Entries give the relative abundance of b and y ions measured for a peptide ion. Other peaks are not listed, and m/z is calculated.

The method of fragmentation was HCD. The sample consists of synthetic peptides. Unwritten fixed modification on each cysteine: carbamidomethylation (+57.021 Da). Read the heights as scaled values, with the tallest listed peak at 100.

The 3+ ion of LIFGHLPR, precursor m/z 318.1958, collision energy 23
726.405 : 14 [y6] / 579.336 : 43 [y5] / 568.324 : 2 [b5] / 522.315 : 11 [y4] / 420.248 : 29 [y7(2+)] / 385.256 : 30 [y3] / 363.706 : 100 [y6(2+)] / 290.172 : 48 [y5(2+)] / 272.172 : 26 [y2] / 261.661 : 63 [y4(2+)]
227.175 : 5 [b2] / 175.119 : 5 [y1]

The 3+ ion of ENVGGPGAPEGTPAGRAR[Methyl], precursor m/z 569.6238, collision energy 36
1025.549 : 9 [y10] / 928.496 : 2 [y9] / 799.453 : 5 [y8] / 732.389 : 20 [y16(2+)] / 682.855 : 100 [y15(2+)] / 654.344 : 34 [y14(2+)] / 641.384 : 7 [y6] / 625.834 : 59 [y13(2+)] / 577.307 : 18 [y12(2+)] / 548.797 : 11 [y11(2+)]
513.278 : 69 [y10(2+)] / 464.752 : 2 [y9(2+)] / 400.230 : 16 [y8(2+)] / 343.161 : 2 [b3] / 321.196 : 4 [y6(2+)] / 244.093 : 32 [b2] / 189.135 : 7 [y1]

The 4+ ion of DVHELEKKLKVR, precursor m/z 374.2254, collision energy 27
643.461 : 5 [y5] / 594.288 : 1 [b5] / 571.866 : 9 [y9(2+)] / 515.366 : 11 [y4] / 507.345 : 5 [y8(2+)] / 481.204 : 4 [b4] / 460.289 : 6 [y11(3+)] / 450.803 : 4 [y7(2+)] / 427.266 : 100 [y10(3+)] / 402.282 : 7 [y3]
386.282 : 13 [y6(2+)] / 381.580 : 2 [y9(3+)] / 352.162 : 3 [b3] / 338.566 : 4 [y8(3+)] / 322.234 : 6 [y5(2+)] / 274.187 : 6 [y2] / 258.187 : 2 [y4(2+)] / 215.103 : 3 [b2] / 175.119 : 5 [y1]

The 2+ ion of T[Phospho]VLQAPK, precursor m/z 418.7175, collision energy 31
655.414 : 54 [y6] / 556.345 : 100 [y5] / 443.261 : 29 [y4] / 328.211 : 6 [y6(2+)] / 315.203 : 30 [y3] / 281.090 : 1 [b2] / 278.676 : 4 [y5(2+)] / 244.166 : 57 [y2] / 147.113 : 7 [y1]

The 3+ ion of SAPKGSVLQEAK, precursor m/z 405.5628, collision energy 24
959.552 : 1 [y9] / 831.457 : 17 [y8] / 774.436 : 1 [y7] / 740.430 : 2 [b8] / 687.404 : 2 [y6] / 627.346 : 21 [b7] / 588.335 : 15 [y5] / 564.325 : 4 [y11(2+)] / 528.806 : 100 [y10(2+)] / 528.278 : 8 [b6]
480.280 : 6 [y9(2+)] / 475.251 : 21 [y4] / 347.193 : 4 [y3] / 294.671 : 6 [y5(2+)] / 218.150 : 7 [y2] / 159.076 : 22 [b2] / 147.113 : 3 [y1]

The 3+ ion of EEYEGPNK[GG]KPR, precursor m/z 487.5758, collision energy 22
666.339 : 5 [y10(2+)] / 601.817 : 67 [y9(2+)] / 520.286 : 44 [y8(2+)] / 455.764 : 100 [y7(2+)] / 427.254 : 13 [y6(2+)] / 272.172 : 3 [y2] / 259.092 : 10 [b2]

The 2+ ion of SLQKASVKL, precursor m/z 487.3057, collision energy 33
886.572 : 8 [y8] / 842.509 : 3 [b8] / 773.488 : 72 [y7] / 714.414 : 41 [b7] / 645.429 : 76 [y6] / 615.346 : 43 [b6] / 528.314 : 35 [b5] / 517.334 : 45 [y5] / 457.277 : 11 [b4] / 446.297 : 22 [y4]
443.790 : 25 [y8(2+)] / 421.758 : 8 [b8(2+)] / 387.248 : 21 [y7(2+)] / 359.265 : 11 [y3] / 329.182 : 29 [b3] / 323.218 : 5 [y6(2+)] / 260.197 : 93 [y2] / 201.123 : 100 [b2] / 132.102 : 23 [y1]